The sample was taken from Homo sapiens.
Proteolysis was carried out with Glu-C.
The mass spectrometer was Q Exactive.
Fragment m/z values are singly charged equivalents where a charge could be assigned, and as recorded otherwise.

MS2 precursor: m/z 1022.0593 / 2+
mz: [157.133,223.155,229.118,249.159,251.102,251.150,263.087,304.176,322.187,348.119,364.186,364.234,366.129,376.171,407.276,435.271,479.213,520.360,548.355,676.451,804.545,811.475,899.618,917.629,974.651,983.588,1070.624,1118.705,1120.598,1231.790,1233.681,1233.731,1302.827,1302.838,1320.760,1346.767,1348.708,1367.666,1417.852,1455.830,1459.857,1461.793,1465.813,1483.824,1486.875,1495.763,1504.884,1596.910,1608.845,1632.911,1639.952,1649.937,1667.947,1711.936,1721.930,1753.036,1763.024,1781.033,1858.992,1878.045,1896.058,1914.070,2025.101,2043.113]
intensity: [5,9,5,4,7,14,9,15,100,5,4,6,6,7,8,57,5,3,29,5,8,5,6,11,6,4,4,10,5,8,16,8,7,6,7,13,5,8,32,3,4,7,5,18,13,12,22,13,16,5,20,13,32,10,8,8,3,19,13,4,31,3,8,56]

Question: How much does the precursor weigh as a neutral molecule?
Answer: The expression (m/z − 1.00728) × 2 evaluates to 2042.104 Da.

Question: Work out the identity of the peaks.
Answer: y2 +DE = 263.087 | y3 +L = 376.171 | y13 = 1367.666 | y14 +K = 1495.763 | y15 +I = 1608.845 | y16 +I = 1721.930 | y17 +H = 1858.992 | b3 +AIH = 322.187 | b4 +I = 435.271 | b5 +I = 548.355 | b6 +K = 676.451 | b7 +K = 804.545 | b8 +L = 917.629 | b9 +G = 974.651 | b11 +GS = 1118.705 | b12 +L = 1231.790 | b13 +A = 1302.827 | b14 +D = 1417.852 | b15 +S = 1504.884 | b16 +Y = 1667.947 | b17 +L = 1781.033 | b18 +D = 1896.058 | b3-H2O = 304.176 | b8-H2O = 899.618 | b15-H2O = 1486.875 | b16-H2O = 1649.937 | b17-H2O = 1763.024 | b18-H2O = 1878.045 | a2 = 157.133 | a4 = 407.276 | a5 = 520.360 | a16 = 1639.952 | a17 = 1753.036 | precursor = 2043.113 | IH-CO internal = 223.155 | LD internal = 229.118 | SY internal = 251.102 | IH internal = 251.150 | DSY-H2O internal = 348.119 | SYL internal = 364.186 | IHI internal = 364.234 | DSY internal = 366.129 | DSYL internal = 479.213

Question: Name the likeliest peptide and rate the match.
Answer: {"AIHIIKKLGGSLADSYLDE": "99%"}

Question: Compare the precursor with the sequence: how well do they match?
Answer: The calculated m/z is 1022.0597, so the error is -0.4 ppm.

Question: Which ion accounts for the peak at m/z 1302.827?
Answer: The ion at m/z 1302.827 is b13, corresponding to the first 13 residues (AIHIIKKLGGSLA), charge 1+.

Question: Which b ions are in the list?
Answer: b3, b4, b5, b6, b7, b8, b9, b11, b12, b13, b14, b15, b16, b17 and b18.